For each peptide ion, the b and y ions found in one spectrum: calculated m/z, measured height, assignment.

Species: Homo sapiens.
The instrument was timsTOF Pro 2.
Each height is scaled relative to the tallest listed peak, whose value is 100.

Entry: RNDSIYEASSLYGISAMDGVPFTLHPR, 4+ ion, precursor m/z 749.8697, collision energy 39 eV
375.182 39.0 [b6++]
409.231 60.6 [y3+]
434.245 63.4 [y7++]
439.704 30.3 [b7++]
473.210 28.2 [b4+]
475.222 43.6 [b8++]
512.290 17.4 [y9++]
518.738 33.1 [b9++]
522.315 23.7 [y4+]
586.294 37.6 [b5+]
623.362 16.0 [y5+]
635.324 24.4 [y11++]
714.359 33.4 [y13++]
728.839 34.5 [b13++]
749.358 56.4 [b6+]
770.431 29.6 [y6+]
799.411 21.3 [y15++]
867.484 100.0 [y7+]
878.400 82.9 [b7+]
880.943 27.9 [y16++]
929.936 30.3 [b17++]
949.437 33.4 [b8+]
966.552 9.8 [y8+]
987.449 47.7 [b18++]
1023.573 7.0 [y9+]
1036.469 28.9 [b9+]
1123.501 21.3 [b10+]
1138.600 29.3 [y10+]
1236.585 18.5 [b11+]
1399.649 16.7 [b12+]
1427.710 11.2 [y13+]

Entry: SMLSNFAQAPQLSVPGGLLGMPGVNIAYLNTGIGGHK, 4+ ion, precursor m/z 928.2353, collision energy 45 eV
332.164 52.3 [b3+]
341.193 43.7 [y3+]
398.215 81.4 [y4+]
419.196 41.1 [b4+]
511.299 6.0 [y5+]
530.283 80.1 [y10++]
533.239 39.1 [b5+]
568.320 31.8 [y6+]
669.368 55.6 [y7+]
680.307 45.7 [b6+]
751.344 29.2 [b7+]
783.411 82.8 [y8+]
805.936 70.2 [y16++]
871.456 37.7 [y17++]
879.403 56.9 [b8+]
896.495 91.4 [y9+]
899.967 95.4 [y18++]
950.440 60.3 [b9+]
956.509 53.0 [y19++]
1041.562 55.6 [y21++]
1047.493 39.7 [b10+]
1059.558 53.0 [y10+]
1070.073 6.6 [y22++]
1118.599 100.0 [y23++]
1130.595 19.9 [y11+]
1175.551 64.3 [b11+]
1211.649 39.1 [y25++]
1243.679 29.2 [y12+]
1268.191 31.8 [y26++]
1288.635 47.0 [b12+]
1357.722 30.5 [y13+]
1380.747 38.4 [y28++]
1456.791 15.9 [y14+]
1474.736 6.0 [b14+]
1610.865 6.6 [y16+]

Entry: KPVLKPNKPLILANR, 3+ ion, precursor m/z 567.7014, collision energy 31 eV
438.307 44.5 [b4+]
453.300 79.3 [b8++]
473.283 45.8 [y4+]
558.369 49.0 [b10++]
566.402 70.3 [b5+]
568.351 86.5 [y10++]
586.367 100.0 [y5+]
614.911 61.3 [b11++]
632.398 14.2 [y11++]
688.940 62.6 [y12++]
699.451 37.4 [y6+]
706.971 49.7 [b13++]
777.498 37.4 [b7+]
787.001 70.3 [y14++]
796.504 37.4 [y7+]
1135.695 26.4 [y10+]

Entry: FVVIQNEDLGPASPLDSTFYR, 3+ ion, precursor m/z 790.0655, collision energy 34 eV
346.213 87.7 [b3+]
459.297 70.0 [b4+]
485.251 16.1 [y3+]
499.751 100.0 [y8++]
543.267 64.6 [y9++]
586.298 30.8 [y4+]
587.355 36.2 [b5+]
627.312 96.1 [y11++]
655.822 75.4 [y12++]
673.330 70.8 [y5+]
769.878 30.0 [y14++]
788.357 26.9 [y6+]
891.421 40.0 [y16++]
901.441 26.1 [y7+]
945.468 30.8 [b8+]
955.450 40.0 [y17++]
998.494 68.5 [y8+]
1058.552 49.2 [b9+]
1085.526 32.3 [y9+]
1115.573 87.7 [b10+]
1156.563 33.1 [y10+]
1253.616 66.9 [y11+]
1370.695 43.1 [b13+]

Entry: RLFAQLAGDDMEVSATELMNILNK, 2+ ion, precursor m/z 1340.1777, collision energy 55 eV
374.240 96.6 [y3+]
488.298 100.0 [b4+]
601.367 98.9 [y5+]
616.357 34.8 [b5+]
732.407 56.2 [y6+]
972.526 23.6 [b9+]
974.534 59.6 [y8+]
1075.582 38.2 [y9+]
1087.553 48.3 [b10+]
1218.594 60.7 [b11+]